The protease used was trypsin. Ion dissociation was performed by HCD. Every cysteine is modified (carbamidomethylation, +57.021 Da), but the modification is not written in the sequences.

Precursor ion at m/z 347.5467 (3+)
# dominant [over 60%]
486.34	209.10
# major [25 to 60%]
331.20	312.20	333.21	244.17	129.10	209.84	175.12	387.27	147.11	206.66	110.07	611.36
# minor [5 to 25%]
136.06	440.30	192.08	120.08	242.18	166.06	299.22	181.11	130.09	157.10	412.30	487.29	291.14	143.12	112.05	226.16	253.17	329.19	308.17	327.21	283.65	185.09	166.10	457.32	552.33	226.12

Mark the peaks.
y1 147.11
y2 244.17
y3 331.20
y3²⁺ 166.10
y5 487.29
b3 327.21
b4 440.30
b6 611.36
y1-H2O 129.10
y1-NH3 130.09
y2-H2O 226.16
y3-H2O²⁺ 157.10
b2-NH3 253.17
a3 299.22
a4 412.30

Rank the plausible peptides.
IRGINGVSPK (confidence 0.99)

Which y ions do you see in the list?
y1, y2, y3 and y5.

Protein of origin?
Large ribosomal subunit protein uL30 (Rpl7, P14148), residues 117 to 126.